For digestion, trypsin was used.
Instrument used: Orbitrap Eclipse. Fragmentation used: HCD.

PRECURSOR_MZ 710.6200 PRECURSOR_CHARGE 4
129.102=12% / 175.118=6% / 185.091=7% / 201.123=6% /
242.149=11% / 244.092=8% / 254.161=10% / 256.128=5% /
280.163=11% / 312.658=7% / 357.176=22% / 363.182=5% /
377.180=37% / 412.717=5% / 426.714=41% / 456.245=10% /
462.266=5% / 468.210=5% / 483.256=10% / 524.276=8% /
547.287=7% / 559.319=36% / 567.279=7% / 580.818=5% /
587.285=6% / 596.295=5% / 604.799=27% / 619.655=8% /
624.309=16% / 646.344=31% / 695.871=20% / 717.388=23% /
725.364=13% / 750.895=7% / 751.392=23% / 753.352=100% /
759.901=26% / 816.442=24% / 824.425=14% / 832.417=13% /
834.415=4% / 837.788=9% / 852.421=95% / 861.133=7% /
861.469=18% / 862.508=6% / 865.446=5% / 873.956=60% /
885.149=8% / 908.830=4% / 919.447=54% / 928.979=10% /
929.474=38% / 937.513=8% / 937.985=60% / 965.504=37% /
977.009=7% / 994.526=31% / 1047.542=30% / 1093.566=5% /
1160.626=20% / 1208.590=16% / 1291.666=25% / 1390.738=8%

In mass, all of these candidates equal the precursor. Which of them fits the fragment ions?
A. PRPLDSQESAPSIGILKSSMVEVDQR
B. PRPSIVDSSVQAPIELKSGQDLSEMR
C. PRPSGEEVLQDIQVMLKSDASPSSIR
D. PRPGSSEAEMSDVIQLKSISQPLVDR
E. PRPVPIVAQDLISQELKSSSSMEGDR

C, PRPSGEEVLQDIQVMLKSDASPSSIR. Number of matched b and y ions: 5 for A, 4 for B, 33 for C, 2 for D and 2 for E.

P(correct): 99%
Fragment ions: 175.12 is y1; 185.09 is internal PS; 201.12 is internal SI; 242.15 is internal LQ; 244.09 is internal QD; 254.16 is b2; 256.13 is internal ASP; 280.16 is y5²⁺; 312.66 is b6²⁺; 357.18 is internal LQD; 377.18 is b7²⁺; 426.71 is b8²⁺; 456.25 is internal VLQD; 462.27 is y4; 483.26 is b9²⁺; 524.28 is y10²⁺; 547.29 is b10²⁺; 559.32 is y5; 580.82 is y11²⁺; 604.80 is b11²⁺; 624.31 is b6; 695.87 is y13²⁺; 717.39 is y7; 725.36 is b13²⁺; 750.90 is y14-H2O²⁺; 751.39 is y14-NH3²⁺; 753.35 is b7; 759.90 is y14²⁺; 816.44 is y15²⁺; 824.43 is a8; 832.42 is y8; 834.42 is b8-H2O; 852.42 is b8; 865.45 is y16-NH3²⁺; 873.96 is y16²⁺; 919.45 is y9; 928.98 is y17-H2O²⁺; 929.47 is y17-NH3²⁺; 937.51 is a9; 937.99 is y17²⁺; 965.50 is b9; 994.53 is y18²⁺; 1047.54 is y10; 1093.57 is b10; 1160.63 is y11; 1208.59 is b11; 1291.67 is y12; 1390.74 is y13